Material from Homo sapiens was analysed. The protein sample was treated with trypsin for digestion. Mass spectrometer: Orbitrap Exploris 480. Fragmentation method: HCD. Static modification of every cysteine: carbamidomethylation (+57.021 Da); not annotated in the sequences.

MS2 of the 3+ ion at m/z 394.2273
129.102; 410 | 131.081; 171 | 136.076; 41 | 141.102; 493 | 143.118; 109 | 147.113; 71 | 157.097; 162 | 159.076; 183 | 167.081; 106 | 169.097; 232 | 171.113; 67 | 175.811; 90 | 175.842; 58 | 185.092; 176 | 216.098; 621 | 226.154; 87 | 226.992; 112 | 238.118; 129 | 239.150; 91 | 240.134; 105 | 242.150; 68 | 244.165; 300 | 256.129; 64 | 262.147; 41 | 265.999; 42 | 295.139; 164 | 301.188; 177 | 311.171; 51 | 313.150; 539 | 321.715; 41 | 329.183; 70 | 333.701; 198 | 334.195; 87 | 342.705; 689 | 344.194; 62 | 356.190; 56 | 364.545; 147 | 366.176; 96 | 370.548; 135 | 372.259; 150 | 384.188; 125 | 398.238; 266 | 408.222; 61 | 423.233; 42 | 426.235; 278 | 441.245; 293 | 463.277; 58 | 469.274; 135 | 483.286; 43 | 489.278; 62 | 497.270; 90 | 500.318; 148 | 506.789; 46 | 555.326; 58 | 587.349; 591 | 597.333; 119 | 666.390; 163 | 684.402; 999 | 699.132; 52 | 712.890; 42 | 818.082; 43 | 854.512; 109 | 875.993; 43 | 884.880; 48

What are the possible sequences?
{"APSAGLPSQKPK": "99%"}

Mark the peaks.
m/z 684.402: y6
m/z 342.705: y6(2+)
m/z 216.098: SQ internal
m/z 587.349: y5
m/z 313.150: PSQ internal
m/z 141.102: a2
m/z 129.102: y1-18
m/z 244.165: y2
m/z 441.245: PSQK internal
m/z 426.235: LPSQ internal
m/z 169.097: b2
m/z 333.701: y6-18(2+)
m/z 159.076: SA internal
m/z 185.092: PS internal
m/z 131.081: SA-28 internal
m/z 295.139: PSQ-18 internal
m/z 666.390: y6-18
m/z 157.097: PS-28 internal
m/z 372.259: y3
m/z 500.318: y4
m/z 469.274: a6
m/z 370.548: y11(3+)
m/z 238.118: b3-18
m/z 384.188: b5
m/z 143.118: GL-28 internal
m/z 854.512: y8
m/z 167.081: PS-18 internal
m/z 366.176: b5-18
m/z 497.270: b6
m/z 334.195: y6-17(2+)
m/z 226.154: y2-18
m/z 147.113: y1
m/z 329.183: SAGL internal
m/z 242.150: y4-17(2+)
m/z 171.113: GL internal
m/z 256.129: b3
m/z 344.194: SQK internal
m/z 555.326: y11(2+)
m/z 463.277: y9(2+)
m/z 356.190: a5
m/z 506.789: y10(2+)
m/z 483.286: y4-17